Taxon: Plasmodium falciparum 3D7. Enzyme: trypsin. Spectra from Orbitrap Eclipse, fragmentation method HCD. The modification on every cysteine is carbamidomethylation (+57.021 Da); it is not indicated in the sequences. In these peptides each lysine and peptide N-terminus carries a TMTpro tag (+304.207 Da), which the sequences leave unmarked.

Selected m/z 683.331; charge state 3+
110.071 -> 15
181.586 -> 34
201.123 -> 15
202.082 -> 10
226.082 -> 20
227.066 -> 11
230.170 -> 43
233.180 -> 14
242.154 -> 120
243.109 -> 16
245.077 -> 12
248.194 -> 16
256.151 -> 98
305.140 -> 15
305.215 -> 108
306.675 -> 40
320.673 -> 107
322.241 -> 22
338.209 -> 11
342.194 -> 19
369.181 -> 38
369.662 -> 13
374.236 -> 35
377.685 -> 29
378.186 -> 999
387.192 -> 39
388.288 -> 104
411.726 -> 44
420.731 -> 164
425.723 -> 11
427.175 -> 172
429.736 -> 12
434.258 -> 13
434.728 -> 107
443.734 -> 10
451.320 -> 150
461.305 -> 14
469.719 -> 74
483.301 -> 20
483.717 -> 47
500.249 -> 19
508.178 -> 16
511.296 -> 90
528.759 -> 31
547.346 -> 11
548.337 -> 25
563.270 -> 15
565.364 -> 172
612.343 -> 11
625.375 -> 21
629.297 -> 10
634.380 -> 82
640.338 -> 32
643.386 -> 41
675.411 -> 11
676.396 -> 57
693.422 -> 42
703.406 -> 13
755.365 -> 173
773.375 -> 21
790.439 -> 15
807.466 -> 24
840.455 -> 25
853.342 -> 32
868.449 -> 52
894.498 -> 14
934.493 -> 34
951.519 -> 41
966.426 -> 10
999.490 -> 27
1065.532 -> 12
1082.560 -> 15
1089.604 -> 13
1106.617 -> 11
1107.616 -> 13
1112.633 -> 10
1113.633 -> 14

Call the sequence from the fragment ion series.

The precursor's neutral mass is 2046.971 Da, given m/z 683.331 and charge 3+.

y ladder, starting at 19.018 for water plus a proton, read from the C-terminus:
y1 451.320: +432.302 = K(+304.21)
y2 565.364: +114.044 = N
y3 693.422: +128.058 = Q
y4 807.466: +114.044 = N
y5 894.498: +87.032 = S
y6 951.519: +57.021 = G
y7 1082.560: +131.041 = M
Mass difference, last y ion to MH+: 965.42 = an unassigned stretch

From the N-terminus, the b series, with one proton (1.007) as its origin:
b(n) 853.342: +852.335 = an unassigned stretch
b(n) 966.426: +113.084 = L/I

These steps get as far as [852.335]LMGSNQNK, leaving the gaps open. L = Leu or Ile.

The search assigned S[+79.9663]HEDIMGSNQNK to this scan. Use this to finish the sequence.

852.335 Da is [+304.2071]-S[+79.9663]HED, whose residues add up to 852.334.
Calculated mass 2046.969 Da; observed 2046.971 Da.

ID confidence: confident
Peak identities: y1 at 451.320 | y2 at 565.364 | y3 at 693.422 | y4 at 807.466 | y5 at 894.498 | y6 at 951.519 | y7 at 1082.560 | b2++ at 305.140 | b3++ at 369.662 | b4 at 853.342 | b4++ at 427.175 | b5 at 966.426 | b5++ at 483.717 | y2-NH3 at 548.337 | y3-H2O at 675.411 | y3-NH3 at 676.396 | y4-NH3 at 790.439 | y6-NH3 at 934.493 | y7-NH3 at 1065.532 | b2-H3PO4 at 511.296 | b2-H3PO4++ at 256.151 | b3-H3PO4 at 640.338 | b3-H3PO4++ at 320.673 | b4-H3PO4 at 755.365 | b4-H3PO4++ at 378.186 | b5-H3PO4 at 868.449 | b5-H3PO4++ at 434.728 | b6-H3PO4 at 999.490 | b6-H3PO4++ at 500.249 | b7-H3PO4++ at 528.759 | b9-H3PO4++ at 629.297 | int. SN at 202.082 | int. ED-H2O at 227.066 | int. NQ at 243.109 | int. ED at 245.077 | imm H at 110.071 | tag ion at 305.215